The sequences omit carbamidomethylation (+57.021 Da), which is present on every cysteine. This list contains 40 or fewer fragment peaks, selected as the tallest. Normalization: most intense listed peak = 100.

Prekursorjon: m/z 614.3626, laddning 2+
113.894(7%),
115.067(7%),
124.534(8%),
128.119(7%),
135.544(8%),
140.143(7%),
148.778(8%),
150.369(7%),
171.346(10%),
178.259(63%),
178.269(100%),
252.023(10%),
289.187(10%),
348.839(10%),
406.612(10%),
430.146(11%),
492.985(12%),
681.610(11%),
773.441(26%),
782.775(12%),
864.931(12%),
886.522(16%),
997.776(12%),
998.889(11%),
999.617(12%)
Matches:
#1 LDILDVLGEIK - very likely
Formula: C56H98N12O18
Mass error: -1.3 ppm
Intensity explained: 13%
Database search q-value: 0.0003
Measured neutral mass: 1226.711 Da
Order not fixed by the main ion series: L1-D2, D5-K11
Ion assignments: y7 773.441 | y8 886.522 | y9 999.617

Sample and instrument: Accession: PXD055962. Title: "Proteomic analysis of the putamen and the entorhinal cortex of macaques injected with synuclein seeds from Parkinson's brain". Conditions of this sample: organism: Papio (baboon). Proteins were proteolysed with trypsin. Run on Orbitrap Fusion Lumos, fragmented with HCD.